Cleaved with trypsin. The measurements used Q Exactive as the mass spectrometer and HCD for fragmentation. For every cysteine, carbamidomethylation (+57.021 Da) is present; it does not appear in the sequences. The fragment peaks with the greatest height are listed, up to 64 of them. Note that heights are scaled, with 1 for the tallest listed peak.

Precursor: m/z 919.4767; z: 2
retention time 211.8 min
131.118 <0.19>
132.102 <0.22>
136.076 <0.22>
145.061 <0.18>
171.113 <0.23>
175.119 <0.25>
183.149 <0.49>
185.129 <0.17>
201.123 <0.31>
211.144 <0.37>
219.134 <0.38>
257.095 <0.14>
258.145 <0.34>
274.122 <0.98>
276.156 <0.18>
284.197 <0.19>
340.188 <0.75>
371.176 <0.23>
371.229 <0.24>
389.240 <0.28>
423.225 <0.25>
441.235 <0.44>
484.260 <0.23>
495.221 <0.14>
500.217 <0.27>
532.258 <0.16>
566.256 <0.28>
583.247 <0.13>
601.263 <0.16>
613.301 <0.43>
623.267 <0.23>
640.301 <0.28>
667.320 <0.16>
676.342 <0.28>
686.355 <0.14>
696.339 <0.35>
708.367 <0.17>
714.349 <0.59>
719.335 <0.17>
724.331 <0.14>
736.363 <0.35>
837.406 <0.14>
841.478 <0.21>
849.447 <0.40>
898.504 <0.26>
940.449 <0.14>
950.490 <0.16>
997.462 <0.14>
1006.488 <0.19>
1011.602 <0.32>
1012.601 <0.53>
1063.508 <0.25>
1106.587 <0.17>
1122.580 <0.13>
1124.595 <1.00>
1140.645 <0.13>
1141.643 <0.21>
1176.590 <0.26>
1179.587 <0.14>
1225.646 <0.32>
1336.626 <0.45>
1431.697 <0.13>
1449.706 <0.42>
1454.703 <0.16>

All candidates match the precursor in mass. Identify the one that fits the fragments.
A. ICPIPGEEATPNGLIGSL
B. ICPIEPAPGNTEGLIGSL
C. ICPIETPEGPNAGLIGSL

C: ICPIETPEGPNAGLIGSL. Matched ions (b and y): 9 for A, 11 for B and 17 for C.

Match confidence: 0.99
Marked peaks:
132.10	y1
219.13	y2
276.16	y3
389.24	y4
841.48	y9
898.50	y10
1124.60	y12
1225.65	y13
274.12	b2
371.18	b3
484.26	b4
613.30	b5
714.35	b6
940.45	b8
997.46	b9
1336.63	b13
1449.71	b14
201.12	y2-H2O
258.15	y3-H2O
371.23	y4-H2O
1106.59	y12-H2O
696.34	b6-H2O
1431.70	b14-H2O
686.36	a6
145.06	int(GS)
171.11	int(GL)
183.15	int(PI-CO)
211.14	int(PI)
284.20	int(GLI)
340.19	int(PIE)
441.24	int(PIET)
495.22	int(PEGPN)
500.22	int(CPIE)
566.26	int(PEGPNA)